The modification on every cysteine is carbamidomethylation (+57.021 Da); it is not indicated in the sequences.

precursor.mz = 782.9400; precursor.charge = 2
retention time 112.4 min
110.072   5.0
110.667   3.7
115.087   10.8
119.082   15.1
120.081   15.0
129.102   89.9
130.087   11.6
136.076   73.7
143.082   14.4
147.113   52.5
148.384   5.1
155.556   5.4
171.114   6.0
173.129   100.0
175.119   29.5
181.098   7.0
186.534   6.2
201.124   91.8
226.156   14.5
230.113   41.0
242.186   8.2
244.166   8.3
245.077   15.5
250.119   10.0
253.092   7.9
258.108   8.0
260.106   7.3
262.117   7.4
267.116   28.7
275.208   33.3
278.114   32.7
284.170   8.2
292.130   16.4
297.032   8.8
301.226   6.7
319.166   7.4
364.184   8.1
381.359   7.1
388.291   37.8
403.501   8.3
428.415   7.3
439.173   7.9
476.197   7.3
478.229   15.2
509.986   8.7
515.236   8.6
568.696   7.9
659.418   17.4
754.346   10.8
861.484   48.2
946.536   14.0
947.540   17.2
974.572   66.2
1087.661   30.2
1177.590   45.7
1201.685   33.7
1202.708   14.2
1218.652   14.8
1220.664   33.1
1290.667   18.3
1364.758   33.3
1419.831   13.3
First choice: TVYNLLSDRDLKK
Estimated confidence: 0.99
Other candidates: none close
Molecular formula: C69H117N19O22
Monoisotopic mass: 1563.8621 Da
Mass error: +2.2 ppm
Explained intensity: 64%
Cleavages seen: 9 of 12
Source protein: E3 ubiquitin-protein ligase RAD18 (RAD18, Q9NS91)
Position in protein: 246-258
Protein's organism: Homo sapiens
Fragment ions: a2 173.129, b2 201.124, y1-18 129.102, imm(Y) 136.076, y8 974.572, y1 147.113, y7 861.484, b10 1177.590, y3 388.291, y10 1201.685, y2 275.208, y11 1364.758, int(YN) 278.114, y9 1087.661, b11 1290.667, y5 659.418, b4 478.229, y1-17 130.087, int(YN-28) 250.119, int(LK) 242.186, b3 364.184

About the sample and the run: Source species: Homo sapiens. Conditions of this sample: strain: HEK293T; material: cells; method: Q Exactive, data-dependent MS/MS. Cleaved with trypsin. Tandem mass spectra were obtained by HCD.